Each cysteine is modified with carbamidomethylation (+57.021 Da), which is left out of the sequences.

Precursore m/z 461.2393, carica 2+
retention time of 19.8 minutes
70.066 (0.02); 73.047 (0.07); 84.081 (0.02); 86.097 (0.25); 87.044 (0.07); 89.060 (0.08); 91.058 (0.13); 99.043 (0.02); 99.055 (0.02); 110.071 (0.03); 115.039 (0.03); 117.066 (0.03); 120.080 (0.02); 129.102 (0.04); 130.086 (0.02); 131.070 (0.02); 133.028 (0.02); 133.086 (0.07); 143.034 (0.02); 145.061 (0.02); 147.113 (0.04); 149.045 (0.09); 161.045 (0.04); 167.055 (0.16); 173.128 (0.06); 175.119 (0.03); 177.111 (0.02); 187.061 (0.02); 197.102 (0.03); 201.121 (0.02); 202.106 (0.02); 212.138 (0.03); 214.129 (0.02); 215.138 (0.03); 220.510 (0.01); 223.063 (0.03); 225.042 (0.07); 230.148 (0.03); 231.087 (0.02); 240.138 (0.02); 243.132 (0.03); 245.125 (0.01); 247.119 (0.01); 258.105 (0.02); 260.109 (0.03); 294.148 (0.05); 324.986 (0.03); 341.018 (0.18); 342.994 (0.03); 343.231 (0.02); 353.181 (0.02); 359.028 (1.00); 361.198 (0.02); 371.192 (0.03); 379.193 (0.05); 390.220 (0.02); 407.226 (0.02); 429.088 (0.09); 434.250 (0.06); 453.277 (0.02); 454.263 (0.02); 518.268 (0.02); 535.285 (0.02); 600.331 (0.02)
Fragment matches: 84.081 imm K-NH3, 86.097 imm L/I, 117.066 a2, 129.102 y1-H2O, 130.086 y1-NH3, 145.061 b2, 147.113 y1, 230.148 a3, 240.138 b3-H2O, 294.148 y2, 343.231 y3-CH4SO, 407.226 y3, 518.268 y4-NH3, 535.285 y4, 600.331 y5-CH4SO
Assignment: GSLEQIM[Oxidation]K
Reliability: probable, 90%
Mods: oxidation on M7; Chemical formula: C38H68N10O14S; Mass error: +0.4 ppm; Explained intensity: 17%; Cleavages seen: 5 of 7; Species: Mus musculus; Precursor neutral mass: 920.464 Da

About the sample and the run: Species sampled: Mus musculus. Sample conditions: material: cerebral cortex; genotype: 14-3-3θ S232A knock-in; sex: male; time: 3 months of age; extract: anti-14-3-3θ immunoprecipitation. Proteins were digested with trypsin. Mass spectrometer LTQ Orbitrap Velos, fragmentation HCD.